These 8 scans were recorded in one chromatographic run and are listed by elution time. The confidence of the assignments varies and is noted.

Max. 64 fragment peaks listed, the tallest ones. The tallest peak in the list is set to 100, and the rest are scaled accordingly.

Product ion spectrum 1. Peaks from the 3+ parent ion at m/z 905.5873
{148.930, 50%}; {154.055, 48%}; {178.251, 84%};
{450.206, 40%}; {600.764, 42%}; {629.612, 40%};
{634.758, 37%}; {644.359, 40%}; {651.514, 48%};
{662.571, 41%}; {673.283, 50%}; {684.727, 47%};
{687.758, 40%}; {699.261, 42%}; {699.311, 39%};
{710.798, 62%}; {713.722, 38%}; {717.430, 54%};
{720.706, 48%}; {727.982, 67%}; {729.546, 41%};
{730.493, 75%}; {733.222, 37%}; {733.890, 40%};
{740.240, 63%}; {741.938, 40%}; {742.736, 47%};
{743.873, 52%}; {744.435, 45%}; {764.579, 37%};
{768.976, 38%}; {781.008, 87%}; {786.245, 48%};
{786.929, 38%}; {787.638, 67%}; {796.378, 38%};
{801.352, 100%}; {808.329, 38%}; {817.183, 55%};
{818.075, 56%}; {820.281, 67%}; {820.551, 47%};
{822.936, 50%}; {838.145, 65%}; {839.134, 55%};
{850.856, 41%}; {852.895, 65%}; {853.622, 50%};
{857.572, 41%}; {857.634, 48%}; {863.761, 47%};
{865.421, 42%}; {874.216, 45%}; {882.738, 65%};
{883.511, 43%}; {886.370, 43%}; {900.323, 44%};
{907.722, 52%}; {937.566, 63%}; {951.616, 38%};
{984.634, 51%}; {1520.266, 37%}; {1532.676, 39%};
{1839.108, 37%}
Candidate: unassigned

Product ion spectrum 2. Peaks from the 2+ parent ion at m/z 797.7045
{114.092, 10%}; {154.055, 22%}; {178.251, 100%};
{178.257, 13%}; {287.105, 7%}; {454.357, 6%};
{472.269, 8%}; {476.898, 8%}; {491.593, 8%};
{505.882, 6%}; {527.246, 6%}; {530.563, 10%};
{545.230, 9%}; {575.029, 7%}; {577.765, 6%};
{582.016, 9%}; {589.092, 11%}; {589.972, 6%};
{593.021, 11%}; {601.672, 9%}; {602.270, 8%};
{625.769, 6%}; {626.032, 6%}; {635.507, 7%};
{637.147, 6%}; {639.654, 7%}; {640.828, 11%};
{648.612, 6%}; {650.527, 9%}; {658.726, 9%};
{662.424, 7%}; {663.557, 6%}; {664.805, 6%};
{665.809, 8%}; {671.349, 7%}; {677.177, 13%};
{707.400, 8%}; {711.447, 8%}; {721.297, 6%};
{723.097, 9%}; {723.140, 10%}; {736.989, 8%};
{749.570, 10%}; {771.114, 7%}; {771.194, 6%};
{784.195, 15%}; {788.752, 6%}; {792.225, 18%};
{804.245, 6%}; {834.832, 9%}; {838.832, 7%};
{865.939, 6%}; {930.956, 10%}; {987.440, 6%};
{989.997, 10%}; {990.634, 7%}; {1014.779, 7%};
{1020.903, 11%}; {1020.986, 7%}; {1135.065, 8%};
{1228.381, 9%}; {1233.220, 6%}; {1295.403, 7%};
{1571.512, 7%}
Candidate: unidentified

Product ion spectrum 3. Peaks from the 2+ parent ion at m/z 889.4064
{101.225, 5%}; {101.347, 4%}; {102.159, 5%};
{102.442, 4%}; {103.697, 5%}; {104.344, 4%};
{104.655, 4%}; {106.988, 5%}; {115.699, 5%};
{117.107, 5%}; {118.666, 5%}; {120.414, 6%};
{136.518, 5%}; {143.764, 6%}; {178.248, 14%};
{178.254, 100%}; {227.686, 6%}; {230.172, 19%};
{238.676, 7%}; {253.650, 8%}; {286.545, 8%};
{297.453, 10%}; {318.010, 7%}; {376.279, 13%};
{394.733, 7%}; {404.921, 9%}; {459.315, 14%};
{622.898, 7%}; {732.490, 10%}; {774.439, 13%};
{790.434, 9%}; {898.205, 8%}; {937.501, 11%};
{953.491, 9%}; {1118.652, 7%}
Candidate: unassigned

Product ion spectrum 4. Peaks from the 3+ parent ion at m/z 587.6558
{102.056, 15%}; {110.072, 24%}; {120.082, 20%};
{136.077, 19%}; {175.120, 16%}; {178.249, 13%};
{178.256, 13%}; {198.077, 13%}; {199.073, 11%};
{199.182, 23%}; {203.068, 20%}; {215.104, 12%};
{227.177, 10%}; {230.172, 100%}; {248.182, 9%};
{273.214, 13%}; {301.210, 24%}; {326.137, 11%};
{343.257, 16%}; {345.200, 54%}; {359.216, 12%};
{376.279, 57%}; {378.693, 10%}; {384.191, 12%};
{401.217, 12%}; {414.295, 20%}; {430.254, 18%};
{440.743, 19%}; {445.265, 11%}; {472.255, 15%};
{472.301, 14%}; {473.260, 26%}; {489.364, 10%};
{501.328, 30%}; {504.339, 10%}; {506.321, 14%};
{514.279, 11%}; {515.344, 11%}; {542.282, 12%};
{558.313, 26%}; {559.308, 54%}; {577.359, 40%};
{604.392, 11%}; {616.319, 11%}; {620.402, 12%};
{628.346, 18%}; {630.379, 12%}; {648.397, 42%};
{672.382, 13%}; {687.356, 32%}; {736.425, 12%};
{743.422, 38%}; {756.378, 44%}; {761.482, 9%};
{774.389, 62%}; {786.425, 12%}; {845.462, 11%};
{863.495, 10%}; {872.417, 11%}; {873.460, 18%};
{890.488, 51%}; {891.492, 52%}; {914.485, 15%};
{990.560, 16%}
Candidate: unidentified

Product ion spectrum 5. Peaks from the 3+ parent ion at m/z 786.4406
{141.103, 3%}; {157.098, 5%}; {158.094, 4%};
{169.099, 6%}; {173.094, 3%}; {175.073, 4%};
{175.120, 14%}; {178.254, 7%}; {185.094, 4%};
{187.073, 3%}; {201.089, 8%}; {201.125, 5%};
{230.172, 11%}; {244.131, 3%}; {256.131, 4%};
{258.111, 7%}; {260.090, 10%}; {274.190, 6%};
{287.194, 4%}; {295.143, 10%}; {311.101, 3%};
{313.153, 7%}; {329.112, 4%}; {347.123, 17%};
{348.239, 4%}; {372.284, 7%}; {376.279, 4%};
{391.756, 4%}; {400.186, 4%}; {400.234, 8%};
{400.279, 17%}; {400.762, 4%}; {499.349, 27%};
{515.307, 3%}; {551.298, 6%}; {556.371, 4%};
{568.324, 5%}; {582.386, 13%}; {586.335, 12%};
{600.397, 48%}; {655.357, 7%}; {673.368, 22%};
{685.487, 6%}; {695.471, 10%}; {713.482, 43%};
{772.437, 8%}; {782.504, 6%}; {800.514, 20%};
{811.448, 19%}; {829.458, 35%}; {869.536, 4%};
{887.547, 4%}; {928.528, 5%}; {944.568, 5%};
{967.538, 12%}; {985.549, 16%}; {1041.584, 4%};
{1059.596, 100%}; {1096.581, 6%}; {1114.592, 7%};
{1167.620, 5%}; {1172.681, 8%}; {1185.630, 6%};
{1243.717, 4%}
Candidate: no peptide assigned

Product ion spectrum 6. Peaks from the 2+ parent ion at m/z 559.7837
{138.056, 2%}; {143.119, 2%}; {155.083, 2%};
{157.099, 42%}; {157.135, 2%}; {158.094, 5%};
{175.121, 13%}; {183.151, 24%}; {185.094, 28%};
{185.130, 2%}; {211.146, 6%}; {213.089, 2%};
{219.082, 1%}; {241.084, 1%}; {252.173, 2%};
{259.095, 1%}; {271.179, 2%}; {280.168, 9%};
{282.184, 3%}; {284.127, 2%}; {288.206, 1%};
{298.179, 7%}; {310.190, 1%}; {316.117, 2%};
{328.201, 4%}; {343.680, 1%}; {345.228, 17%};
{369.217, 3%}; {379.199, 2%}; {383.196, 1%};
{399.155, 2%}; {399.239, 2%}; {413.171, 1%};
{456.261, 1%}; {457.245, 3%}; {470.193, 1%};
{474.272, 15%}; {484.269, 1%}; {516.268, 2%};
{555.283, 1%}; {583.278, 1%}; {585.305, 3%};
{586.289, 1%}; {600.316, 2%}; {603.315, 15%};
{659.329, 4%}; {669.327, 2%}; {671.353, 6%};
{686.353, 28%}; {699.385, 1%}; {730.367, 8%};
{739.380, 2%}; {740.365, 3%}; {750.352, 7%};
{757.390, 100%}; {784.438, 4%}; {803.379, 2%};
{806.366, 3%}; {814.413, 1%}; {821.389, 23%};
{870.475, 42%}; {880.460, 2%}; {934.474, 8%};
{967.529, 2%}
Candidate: no reliable match

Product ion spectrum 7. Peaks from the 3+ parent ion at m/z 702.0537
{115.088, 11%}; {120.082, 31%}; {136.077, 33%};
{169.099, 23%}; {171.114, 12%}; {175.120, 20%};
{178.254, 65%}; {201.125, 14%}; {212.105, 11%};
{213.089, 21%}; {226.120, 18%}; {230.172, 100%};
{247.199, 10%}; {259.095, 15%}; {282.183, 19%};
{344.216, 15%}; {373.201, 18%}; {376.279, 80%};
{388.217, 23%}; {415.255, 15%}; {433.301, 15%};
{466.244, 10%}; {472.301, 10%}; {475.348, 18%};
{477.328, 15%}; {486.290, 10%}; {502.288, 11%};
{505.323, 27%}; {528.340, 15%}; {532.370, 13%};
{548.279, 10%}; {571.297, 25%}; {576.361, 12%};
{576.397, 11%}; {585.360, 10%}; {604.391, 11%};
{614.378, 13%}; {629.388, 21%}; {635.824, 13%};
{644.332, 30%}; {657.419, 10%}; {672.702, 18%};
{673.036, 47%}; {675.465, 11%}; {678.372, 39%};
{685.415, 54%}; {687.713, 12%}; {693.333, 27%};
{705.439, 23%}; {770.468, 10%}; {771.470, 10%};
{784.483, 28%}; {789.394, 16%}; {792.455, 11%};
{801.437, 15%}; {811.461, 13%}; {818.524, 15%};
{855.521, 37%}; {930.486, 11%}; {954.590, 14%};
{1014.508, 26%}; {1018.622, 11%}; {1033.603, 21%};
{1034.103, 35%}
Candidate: no peptide assigned

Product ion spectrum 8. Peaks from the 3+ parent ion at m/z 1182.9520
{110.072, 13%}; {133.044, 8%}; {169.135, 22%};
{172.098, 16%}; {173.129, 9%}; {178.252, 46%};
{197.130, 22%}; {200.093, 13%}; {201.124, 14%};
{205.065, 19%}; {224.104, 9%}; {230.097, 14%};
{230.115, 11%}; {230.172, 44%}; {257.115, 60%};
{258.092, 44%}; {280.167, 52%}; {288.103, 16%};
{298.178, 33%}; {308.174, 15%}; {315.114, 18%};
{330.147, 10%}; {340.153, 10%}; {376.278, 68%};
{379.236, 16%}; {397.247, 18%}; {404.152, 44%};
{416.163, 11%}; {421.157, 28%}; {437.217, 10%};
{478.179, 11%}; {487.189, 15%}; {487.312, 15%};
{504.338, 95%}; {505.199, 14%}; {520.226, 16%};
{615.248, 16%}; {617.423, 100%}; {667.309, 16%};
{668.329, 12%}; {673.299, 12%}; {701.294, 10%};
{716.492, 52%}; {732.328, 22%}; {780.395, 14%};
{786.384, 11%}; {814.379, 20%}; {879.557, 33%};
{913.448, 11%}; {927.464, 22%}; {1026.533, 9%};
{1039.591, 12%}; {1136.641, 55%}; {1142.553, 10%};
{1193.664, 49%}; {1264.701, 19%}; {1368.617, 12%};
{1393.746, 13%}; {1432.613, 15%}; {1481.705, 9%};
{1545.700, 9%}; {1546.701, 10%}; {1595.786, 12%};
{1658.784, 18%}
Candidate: no reliable match

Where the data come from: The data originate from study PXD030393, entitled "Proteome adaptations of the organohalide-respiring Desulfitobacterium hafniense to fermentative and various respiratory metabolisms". Material from Desulfitobacterium hafniense DCB-2 was analysed. Sample details: strain: DCB-2; material: cells; extract: OFF-Gel peptide fraction; fraction: 01. Enzyme: trypsin. The fragmentation method was HCD, and the measurements were made on Orbitrap Fusion Lumos.